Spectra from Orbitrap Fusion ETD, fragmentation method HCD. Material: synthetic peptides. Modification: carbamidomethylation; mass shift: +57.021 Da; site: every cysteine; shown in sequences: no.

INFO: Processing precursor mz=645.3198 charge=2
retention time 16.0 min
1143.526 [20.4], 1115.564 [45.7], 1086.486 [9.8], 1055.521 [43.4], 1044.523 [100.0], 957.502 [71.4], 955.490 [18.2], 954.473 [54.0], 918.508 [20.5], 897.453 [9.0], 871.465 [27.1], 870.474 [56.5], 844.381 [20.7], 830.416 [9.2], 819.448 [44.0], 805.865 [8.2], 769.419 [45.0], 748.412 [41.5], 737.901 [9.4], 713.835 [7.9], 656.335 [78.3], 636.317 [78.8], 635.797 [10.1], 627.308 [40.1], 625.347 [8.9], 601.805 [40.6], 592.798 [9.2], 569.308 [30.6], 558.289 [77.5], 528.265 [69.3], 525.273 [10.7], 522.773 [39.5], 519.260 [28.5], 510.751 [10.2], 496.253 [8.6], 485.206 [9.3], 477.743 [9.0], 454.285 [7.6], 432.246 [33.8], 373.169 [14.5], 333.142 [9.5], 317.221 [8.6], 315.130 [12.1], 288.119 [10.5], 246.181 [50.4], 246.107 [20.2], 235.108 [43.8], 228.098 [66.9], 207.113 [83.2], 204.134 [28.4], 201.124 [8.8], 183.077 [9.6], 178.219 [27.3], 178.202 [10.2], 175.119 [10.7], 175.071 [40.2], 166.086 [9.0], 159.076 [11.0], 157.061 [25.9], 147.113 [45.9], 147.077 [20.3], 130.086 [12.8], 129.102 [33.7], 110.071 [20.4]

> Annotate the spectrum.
{"imm(H)": 110.071, "y1-H2O": 129.102, "y1-NH3": 130.086, "a2": 147.077, "y1": 147.113, "b2-H2O": 157.061, "internal SA": 159.076, "b2": 175.071, "internal LS": 201.124, "b3-H2O": 228.098, "b3": 246.107, "y2": 246.181, "b4-H2O": 315.130, "b4": 333.142, "y4": 432.246, "y10++": 522.773, "y11++": 558.289, "y5": 569.308, "y12-H2O++": 592.798, "y12++": 601.805, "p-H2O++": 636.317, "y6": 656.335, "y7": 769.419, "y8": 870.474, "y8 13C": 871.465, "y9": 957.502, "y10": 1044.523, "y11": 1115.564, "b12": 1143.526}

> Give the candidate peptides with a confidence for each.
SSASSTLSHGEVK
Confidence: confident, 99%

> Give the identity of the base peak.
Identity of m/z 1044.523: y10 - the last 10 residues (SSTLSHGEVK), charge 1+.

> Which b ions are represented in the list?
b2, b3, b4 and b12.

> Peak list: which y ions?
y1, y2, y4, y5, y6, y7, y8, y9, y10, y11 and y12.